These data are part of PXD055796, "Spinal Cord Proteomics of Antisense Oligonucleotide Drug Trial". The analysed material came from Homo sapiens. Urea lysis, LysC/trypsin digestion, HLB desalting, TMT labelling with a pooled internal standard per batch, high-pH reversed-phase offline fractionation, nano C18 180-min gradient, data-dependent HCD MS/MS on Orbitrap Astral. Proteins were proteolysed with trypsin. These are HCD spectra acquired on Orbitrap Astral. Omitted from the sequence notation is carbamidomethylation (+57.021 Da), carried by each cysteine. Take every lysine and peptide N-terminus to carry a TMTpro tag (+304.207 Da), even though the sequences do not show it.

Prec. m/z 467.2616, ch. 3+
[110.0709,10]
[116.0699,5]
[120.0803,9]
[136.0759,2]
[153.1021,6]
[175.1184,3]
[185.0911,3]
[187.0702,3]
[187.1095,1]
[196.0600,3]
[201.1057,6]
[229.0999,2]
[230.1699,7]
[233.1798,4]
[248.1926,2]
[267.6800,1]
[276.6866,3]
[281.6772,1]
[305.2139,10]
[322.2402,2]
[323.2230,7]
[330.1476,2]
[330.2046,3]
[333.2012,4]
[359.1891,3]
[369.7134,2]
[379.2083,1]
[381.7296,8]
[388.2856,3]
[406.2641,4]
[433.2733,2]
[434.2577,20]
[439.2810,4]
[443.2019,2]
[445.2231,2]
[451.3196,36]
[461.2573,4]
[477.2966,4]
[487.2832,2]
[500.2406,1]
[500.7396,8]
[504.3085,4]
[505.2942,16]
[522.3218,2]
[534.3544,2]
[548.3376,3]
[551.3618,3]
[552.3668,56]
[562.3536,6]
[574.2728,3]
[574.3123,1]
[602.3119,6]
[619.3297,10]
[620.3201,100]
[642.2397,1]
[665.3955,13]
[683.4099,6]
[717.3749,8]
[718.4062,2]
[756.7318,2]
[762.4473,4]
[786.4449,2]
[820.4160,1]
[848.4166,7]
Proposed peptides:
1. EADPMTK (0.99)
Formula: C48[13C]14H104N10[15N]4O19S | Monoisotopic mass: 1398.7674 Da | Error: -3.2 ppm | Bond coverage: 6 of 6 | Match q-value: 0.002
Assigned peaks:
- internal-AD, 187.0702
- internal-PM-28, 201.1057
- internal-PM, 229.0999
- y2-18^2, 267.6800
- y2^2, 276.6866
- cleaved tag, 305.2139
- internal-PMT, 330.1476
- y3-18^2, 333.2012
- y4-18^2, 381.7296
- a1, 406.2641
- b1, 434.2577
- y1, 451.3196
- precursor-18^3, 461.2573
- a2, 477.2966
- b2-18, 487.2832
- b2, 505.2942
- y2-18, 534.3544
- y2, 552.3668
- b3-18, 602.3119
- b3, 620.3201
- y3-18, 665.3955
- y3, 683.4099
- b4, 717.3749
- y4-18, 762.4473
- a5, 820.4160
- b5, 848.4166